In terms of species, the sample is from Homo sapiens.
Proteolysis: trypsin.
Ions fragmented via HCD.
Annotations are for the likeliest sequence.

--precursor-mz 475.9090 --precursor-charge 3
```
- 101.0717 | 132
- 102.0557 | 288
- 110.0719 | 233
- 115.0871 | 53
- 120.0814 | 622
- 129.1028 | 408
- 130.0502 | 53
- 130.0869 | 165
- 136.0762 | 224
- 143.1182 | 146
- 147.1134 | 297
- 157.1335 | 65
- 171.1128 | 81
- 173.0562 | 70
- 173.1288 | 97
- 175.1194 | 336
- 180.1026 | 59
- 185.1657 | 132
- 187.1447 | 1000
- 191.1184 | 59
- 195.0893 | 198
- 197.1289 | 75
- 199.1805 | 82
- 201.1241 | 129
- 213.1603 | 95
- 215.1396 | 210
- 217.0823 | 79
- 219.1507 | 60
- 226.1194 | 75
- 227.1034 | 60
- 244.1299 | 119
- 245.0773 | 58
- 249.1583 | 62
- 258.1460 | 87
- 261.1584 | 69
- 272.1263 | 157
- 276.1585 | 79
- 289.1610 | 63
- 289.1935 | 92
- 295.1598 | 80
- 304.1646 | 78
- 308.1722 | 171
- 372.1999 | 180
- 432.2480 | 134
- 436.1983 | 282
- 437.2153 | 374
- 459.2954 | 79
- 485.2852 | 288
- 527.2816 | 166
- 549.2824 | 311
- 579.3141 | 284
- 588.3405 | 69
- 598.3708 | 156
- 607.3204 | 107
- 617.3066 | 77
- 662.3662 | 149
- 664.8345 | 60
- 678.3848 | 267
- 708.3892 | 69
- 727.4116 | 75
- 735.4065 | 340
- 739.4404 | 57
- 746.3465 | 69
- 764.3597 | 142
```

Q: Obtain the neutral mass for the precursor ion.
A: Multiplying (m/z − 1.00728) by 3 gives a neutral mass of 1424.705 Da.

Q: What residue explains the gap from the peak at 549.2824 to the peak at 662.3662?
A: Here the gap is 113.0838, a match for leucine or isoleucine (L/I) with its residue mass of 113.0841.

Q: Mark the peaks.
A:
175.1194	y1+
289.1610	y2+
436.1983	y3+
549.2824	y4+
662.3662	y5+
195.0893	b2+
308.1722	b3+
437.2153	b4+
764.3597	b7+
372.1999	y3-CH4SO+
485.2852	y4-CH4SO+
598.3708	y5-CH4SO+
727.4116	y6-CH4SO+
607.3204	y10-H2O++
617.3066	b6-H2O+
746.3465	b7-H2O+
102.0557	imm E
110.0719	imm H

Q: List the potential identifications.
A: GHLEPTELLM[Oxidation]NR (very high)

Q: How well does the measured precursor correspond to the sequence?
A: The error is -2.1 ppm, given a calculated m/z of 475.9100.